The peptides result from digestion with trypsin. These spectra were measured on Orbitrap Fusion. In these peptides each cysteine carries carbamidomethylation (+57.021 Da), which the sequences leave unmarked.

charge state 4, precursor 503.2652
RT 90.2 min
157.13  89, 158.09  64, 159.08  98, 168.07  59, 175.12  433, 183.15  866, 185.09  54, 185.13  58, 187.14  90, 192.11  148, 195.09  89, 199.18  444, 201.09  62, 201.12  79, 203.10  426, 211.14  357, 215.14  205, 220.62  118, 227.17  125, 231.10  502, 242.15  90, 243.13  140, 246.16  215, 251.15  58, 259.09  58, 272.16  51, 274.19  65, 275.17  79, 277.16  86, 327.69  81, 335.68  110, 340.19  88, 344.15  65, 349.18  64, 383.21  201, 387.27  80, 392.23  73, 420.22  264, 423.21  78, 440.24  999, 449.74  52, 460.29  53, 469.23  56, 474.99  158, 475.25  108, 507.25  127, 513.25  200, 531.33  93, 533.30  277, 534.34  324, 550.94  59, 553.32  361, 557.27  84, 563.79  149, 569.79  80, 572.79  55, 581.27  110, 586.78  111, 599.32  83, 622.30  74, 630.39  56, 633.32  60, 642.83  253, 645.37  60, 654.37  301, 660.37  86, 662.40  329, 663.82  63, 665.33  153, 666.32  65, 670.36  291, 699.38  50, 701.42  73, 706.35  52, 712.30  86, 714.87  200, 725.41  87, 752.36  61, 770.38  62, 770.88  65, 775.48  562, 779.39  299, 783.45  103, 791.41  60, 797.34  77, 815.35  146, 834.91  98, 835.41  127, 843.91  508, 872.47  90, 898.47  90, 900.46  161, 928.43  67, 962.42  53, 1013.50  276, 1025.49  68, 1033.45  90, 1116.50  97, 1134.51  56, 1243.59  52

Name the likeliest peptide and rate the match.
LPIEEVGREDFATLGHAR - very high

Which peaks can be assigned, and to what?
* 158.09 = y1-NH3
* 175.12 = y1
* 183.15 = a2
* 187.14 = int TL-CO
* 192.11 = y3++
* 195.09 = int GH
* 211.14 = b2
* 215.14 = int TL
* 220.62 = y4++
* 231.10 = int EE-CO
* 243.13 = int IE
* 246.16 = y2
* 259.09 = int EE
* 272.16 = int TLG
* 277.16 = y5++
* 327.69 = y6++
* 340.19 = int PIE
* 383.21 = y3
* 423.21 = y4-NH3
* 440.24 = y4
* 469.23 = int PIEE
* 474.99 = y17++++
* 475.25 = y17++++ iso1
* 553.32 = y5
* 569.79 = b10++
* 654.37 = y6
* 665.33 = y12++
* 714.87 = y13++
* 725.41 = y7
* 770.38 = y14-H2O++
* 770.88 = y14-NH3++
* 779.39 = y14++
* 834.91 = y15-H2O++
* 835.41 = y15-H2O++ iso1
* 843.91 = y15++
* 872.47 = y8
* 900.46 = y16++